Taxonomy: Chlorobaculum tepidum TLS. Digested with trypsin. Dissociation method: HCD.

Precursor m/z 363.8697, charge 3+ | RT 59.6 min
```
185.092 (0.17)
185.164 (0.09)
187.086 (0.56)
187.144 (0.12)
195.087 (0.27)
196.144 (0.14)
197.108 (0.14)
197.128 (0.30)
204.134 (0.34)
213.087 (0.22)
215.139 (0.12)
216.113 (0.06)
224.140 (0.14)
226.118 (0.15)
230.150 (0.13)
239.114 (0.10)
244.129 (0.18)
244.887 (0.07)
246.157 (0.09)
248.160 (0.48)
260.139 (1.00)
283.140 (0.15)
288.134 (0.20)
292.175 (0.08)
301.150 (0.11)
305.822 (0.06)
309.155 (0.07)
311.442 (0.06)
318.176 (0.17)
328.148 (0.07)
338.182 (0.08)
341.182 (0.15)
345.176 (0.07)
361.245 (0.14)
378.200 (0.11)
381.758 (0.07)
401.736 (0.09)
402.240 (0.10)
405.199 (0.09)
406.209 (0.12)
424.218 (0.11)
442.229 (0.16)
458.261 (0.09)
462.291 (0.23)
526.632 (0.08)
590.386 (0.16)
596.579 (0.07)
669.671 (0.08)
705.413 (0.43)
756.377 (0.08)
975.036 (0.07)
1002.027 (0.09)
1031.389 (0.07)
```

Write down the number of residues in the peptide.
Its length is 9 residues.

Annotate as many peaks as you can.
230.15 y2-18 | 248.16 y2 | 260.14 a2 | 288.13 b2 | 341.18 int(PDK) | 345.18 int(DKT) | 361.25 y3 | 401.74 y7^2+ | 442.23 int(PDKT) | 458.26 int(DKTI) | 462.29 y4 | 590.39 y5 | 705.41 y6

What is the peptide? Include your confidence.
TWPDKTITK
Est. probability: 0.99

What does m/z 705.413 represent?
m/z 705.413: y6, the last 6 residues (DKTITK), charge 1+.

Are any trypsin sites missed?
Missed after K5; count 1.

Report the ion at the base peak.
Peak m/z 260.139 -> a2: the first 2 residues (TW), charge 1+, minus CO.

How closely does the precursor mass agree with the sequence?
The theoretical m/z is 363.8695, which gives an error of +0.6 ppm.